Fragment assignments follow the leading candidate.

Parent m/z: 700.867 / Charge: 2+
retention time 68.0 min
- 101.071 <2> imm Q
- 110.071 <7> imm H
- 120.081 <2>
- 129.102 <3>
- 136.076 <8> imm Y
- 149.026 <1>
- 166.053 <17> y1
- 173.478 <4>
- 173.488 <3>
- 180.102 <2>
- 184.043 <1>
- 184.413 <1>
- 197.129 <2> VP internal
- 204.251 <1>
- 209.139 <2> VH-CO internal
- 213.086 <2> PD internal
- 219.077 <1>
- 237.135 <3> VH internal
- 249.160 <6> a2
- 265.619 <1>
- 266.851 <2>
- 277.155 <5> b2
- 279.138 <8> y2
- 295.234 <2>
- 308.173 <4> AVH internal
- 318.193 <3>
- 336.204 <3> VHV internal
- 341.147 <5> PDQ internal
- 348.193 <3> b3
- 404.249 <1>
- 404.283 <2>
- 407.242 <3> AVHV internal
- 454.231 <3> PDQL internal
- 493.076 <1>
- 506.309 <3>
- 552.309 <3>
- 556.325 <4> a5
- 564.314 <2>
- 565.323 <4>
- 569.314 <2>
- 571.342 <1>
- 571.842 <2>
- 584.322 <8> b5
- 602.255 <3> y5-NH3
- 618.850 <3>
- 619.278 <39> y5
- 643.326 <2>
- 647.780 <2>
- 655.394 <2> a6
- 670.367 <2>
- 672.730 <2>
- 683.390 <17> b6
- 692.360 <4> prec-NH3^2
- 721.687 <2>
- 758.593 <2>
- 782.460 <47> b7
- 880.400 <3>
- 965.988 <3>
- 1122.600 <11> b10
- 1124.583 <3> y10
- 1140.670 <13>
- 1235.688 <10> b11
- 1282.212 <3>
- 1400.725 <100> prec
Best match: YIAVHVVPDQLM[Oxidation]
How sure: very strong
Explained intensity: 80%; Backbone bonds with an ion: 7 of 11; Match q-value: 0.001

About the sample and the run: The analysed material came from Homo sapiens. Recorded for this sample: run type: fraction series; strain: SK-N-MC expressing HLA-A*02:01; material: cells; health: Ewing sarcoma; treatment: untreated; extract: HLA class I peptides (bb7.2 immunoprecipitation); fraction: 7. Measurement was carried out with no protease digestion. Acquired on Orbitrap Fusion.